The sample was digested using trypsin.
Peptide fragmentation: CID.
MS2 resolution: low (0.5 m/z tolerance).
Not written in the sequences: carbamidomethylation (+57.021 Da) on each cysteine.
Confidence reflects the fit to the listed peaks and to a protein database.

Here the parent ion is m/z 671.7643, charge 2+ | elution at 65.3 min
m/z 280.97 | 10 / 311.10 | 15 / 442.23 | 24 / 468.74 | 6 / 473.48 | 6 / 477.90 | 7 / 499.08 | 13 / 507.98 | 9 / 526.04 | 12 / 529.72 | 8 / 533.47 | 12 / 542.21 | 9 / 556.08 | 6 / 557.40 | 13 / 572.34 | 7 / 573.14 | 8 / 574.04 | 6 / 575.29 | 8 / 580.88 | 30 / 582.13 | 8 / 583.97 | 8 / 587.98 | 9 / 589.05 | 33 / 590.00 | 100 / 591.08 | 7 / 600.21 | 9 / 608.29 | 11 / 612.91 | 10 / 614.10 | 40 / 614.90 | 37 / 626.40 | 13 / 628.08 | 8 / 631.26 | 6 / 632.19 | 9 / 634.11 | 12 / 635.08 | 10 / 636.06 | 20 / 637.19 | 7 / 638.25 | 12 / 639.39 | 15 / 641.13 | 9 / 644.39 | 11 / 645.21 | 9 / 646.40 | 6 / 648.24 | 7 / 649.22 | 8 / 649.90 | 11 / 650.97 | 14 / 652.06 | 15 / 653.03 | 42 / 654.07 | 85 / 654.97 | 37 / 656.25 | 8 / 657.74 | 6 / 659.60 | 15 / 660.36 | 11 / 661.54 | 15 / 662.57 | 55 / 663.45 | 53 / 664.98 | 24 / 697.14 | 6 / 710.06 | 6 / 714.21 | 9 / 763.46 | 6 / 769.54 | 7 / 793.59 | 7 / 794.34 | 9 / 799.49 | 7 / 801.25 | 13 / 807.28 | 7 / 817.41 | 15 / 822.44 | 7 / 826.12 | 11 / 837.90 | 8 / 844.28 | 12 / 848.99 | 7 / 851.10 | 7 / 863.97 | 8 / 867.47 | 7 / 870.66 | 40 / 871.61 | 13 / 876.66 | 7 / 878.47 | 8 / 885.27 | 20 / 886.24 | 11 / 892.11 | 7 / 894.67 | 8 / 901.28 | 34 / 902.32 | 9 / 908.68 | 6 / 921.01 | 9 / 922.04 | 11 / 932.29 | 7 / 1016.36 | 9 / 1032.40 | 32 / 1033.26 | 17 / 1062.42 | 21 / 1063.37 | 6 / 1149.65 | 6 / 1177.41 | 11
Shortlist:
1) AAPAMGGGGM[Oxidation]GGMDF | probable, 85%
2) AAPAMGGGGMGGM[Oxidation]DF | unlikely, 15%
The site of the modification is ambiguous.
Calculated monoisotopic mass: 1341.5152 Da | Precursor mass error: -0.8 ppm | Share of listed intensity explained: 17% | Cleavages seen: 6 of 14 | Observed mass: 1341.514 Da | Order not fixed by the main ion series: A1-A4, G7-M10, G11-M13
Assignments, taking the likeliest candidate: 311.10 (b4), 442.23 (b5), 662.57 (precursor-H2O++), 817.41 (b10), 844.28 (y9), 901.28 (y10), 902.32 (y10 isotope), 1032.40 (y11), 1033.26 (y11 isotope), 1062.42 (b13), 1063.37 (b13 isotope), 1177.41 (b14)